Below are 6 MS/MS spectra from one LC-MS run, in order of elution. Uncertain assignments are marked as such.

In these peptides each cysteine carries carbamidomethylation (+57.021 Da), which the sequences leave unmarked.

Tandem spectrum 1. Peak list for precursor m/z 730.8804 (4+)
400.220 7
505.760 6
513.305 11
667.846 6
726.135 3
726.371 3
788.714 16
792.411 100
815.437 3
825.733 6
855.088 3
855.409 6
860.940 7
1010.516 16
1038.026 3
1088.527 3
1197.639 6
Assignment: KLLAQGMTGPEAHPLSRPSQVEGEAASR isolated at M+3 (0.60); or something unlisted (0.40)
Measured neutral mass: 2919.492 Da (M+3 peak)
Peak identities:
400.220 7 ?
505.760 6 ?
513.305 11 ?
667.846 6 b13²⁺
726.135 3 ?
726.371 3 ?
788.714 16 y23³⁺
792.411 100 y15²⁺
815.437 3 ?
825.733 6 ?
855.088 3 y25³⁺
855.409 6 ?
860.940 7 y16²⁺
1010.516 16 ?
1038.026 3 y20²⁺
1088.527 3 y21²⁺
1197.639 6 b12

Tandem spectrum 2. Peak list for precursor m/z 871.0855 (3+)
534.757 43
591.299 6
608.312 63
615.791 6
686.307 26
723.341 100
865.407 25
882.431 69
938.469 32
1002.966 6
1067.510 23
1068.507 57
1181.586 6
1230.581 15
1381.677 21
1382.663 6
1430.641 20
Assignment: LRDDGEPVWLAEYESKN(deam)GYAAAR (0.90)
Precursor mass error: -0.1 ppm; Share of listed intensity explained: 98%; Backbone bonds with an ion: 9 of 22; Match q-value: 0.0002; Taxon: Pseudomonas putida; Measured neutral mass: 2610.235 Da
Peak identities:
534.757 43 b9²⁺
591.299 6 b10²⁺
608.312 63 y6
615.791 6 y11²⁺
686.307 26 b6
723.341 100 y7
865.407 25 y15²⁺
882.431 69 b8
938.469 32 y9
1002.966 6 ?
1067.510 23 y10
1068.507 57 b9
1181.586 6 b10
1230.581 15 y11
1381.677 21 b12
1382.663 6 ?
1430.641 20 y13

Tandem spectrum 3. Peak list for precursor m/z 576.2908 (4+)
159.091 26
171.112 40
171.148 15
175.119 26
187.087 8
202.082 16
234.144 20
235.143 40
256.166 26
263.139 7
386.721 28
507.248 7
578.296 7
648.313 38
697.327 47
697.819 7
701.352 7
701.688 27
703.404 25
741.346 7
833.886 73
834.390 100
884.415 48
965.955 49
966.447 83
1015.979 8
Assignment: LGVVYTPWRDHSFYASWSK isolated at M+3 (0.90)
Share of listed intensity explained: 51%; Backbone bonds with an ion: 8 of 18; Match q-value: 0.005; Taxon: Pseudomonas putida; Measured neutral mass: 2301.134 Da (M+3 peak)
Peak identities:
159.091 26 imm. W
171.112 40 b2
171.148 15 ?
175.119 26 ?
187.087 8 ?
202.082 16 ?
234.144 20 y2
235.143 40 ?
256.166 26 internal GVV
263.139 7 ?
386.721 28 ?
507.248 7 y4
578.296 7 y5
648.313 38 ?
697.327 47 ?
697.819 7 ?
701.352 7 ?
701.688 27 ?
703.404 25 ?
741.346 7 y6
833.886 73 y13²⁺
834.390 100 y13²⁺ M+1
884.415 48 y14²⁺
965.955 49 y15²⁺
966.447 83 ?
1015.979 8 ?

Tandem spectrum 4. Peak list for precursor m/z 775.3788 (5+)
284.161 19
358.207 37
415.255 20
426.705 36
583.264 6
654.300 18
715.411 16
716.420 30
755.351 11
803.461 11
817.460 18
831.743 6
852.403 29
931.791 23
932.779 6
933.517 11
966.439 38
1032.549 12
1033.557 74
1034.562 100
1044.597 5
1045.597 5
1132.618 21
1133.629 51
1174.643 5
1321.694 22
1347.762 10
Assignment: SHESILHEIEEMRDKVPGFTGVVSDLGGPTANMYR isolated at M+1 (0.60); or something unlisted (0.40)
Measured neutral mass: 3871.858 Da (M+1 peak)
Peak identities:
284.161 19 ?
358.207 37 ?
415.255 20 ?
426.705 36 y7²⁺
583.264 6 y4
654.300 18 y5
715.411 16 ?
716.420 30 ?
755.351 11 y6
803.461 11 ?
817.460 18 ?
831.743 6 ?
852.403 29 y7
931.791 23 b25³⁺
932.779 6 ?
933.517 11 ?
966.439 38 y9
1032.549 12 ?
1033.557 74 ?
1034.562 100 ?
1044.597 5 ?
1045.597 5 ?
1132.618 21 ?
1133.629 51 ?
1174.643 5 ?
1321.694 22 ?
1347.762 10 ?

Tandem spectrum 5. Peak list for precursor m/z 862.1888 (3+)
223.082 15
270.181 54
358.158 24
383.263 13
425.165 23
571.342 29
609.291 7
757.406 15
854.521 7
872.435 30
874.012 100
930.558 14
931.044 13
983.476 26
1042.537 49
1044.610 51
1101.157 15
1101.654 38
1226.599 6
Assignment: GVLLLDLLPDKPVDKIAQALAKPR isolated at M+1 (0.90)
Share of listed intensity explained: 55%; Backbone bonds with an ion: 6 of 23; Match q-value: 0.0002; Taxon: Pseudomonas putida; Measured neutral mass: 2583.545 Da (M+1 peak)
Peak identities:
223.082 15 ?
270.181 54 b3
358.158 24 ?
383.263 13 b4
425.165 23 ?
571.342 29 ?
609.291 7 ?
757.406 15 ?
854.521 7 y8
872.435 30 ?
874.012 100 y16²⁺
930.558 14 y17²⁺
931.044 13 ?
983.476 26 ?
1042.537 49 ?
1044.610 51 y19²⁺
1101.157 15 y20²⁺
1101.654 38 y20²⁺ M+1
1226.599 6 ?

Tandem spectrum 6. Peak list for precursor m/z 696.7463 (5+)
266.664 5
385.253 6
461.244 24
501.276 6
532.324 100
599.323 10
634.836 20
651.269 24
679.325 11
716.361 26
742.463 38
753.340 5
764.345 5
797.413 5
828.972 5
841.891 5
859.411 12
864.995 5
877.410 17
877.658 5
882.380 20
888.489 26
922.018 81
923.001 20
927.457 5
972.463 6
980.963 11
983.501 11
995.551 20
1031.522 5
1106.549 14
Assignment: QKMQAGGLPINWGYAETMAYATLQFEGHPIR isolated at M+1 (0.55); or something unlisted (0.45)
Measured neutral mass: 3478.695 Da (M+1 peak)
Peak identities:
266.664 5 ?
385.253 6 y3
461.244 24 ?
501.276 6 ?
532.324 100 ?
599.323 10 y10²⁺
634.836 20 y11²⁺
651.269 24 ?
679.325 11 ?
716.361 26 y12²⁺
742.463 38 ?
753.340 5 ?
764.345 5 ?
797.413 5 ?
828.972 5 ?
841.891 5 ?
859.411 12 y15-NH3²⁺
864.995 5 ?
877.410 17 ?
877.658 5 ?
882.380 20 ?
888.489 26 ?
922.018 81 ?
923.001 20 ?
927.457 5 ?
972.463 6 ?
980.963 11 ?
983.501 11 y8
995.551 20 ?
1031.522 5 ?
1106.549 14 ?

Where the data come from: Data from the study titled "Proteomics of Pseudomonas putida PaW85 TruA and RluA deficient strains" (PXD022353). Organism(s): Pseudomonas putida KT2440. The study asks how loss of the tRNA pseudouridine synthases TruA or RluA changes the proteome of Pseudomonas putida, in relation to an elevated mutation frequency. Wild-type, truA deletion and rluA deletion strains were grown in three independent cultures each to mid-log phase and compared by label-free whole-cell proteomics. Sample conditions: strain: PaW85 (KT2440 isogenic); material: whole cells; genotype: rluA deletion; medium: M9 glucose + casamino acids; time: mid-log phase. The peptides result from digestion with trypsin. The mass spectrometer was LTQ Orbitrap XL.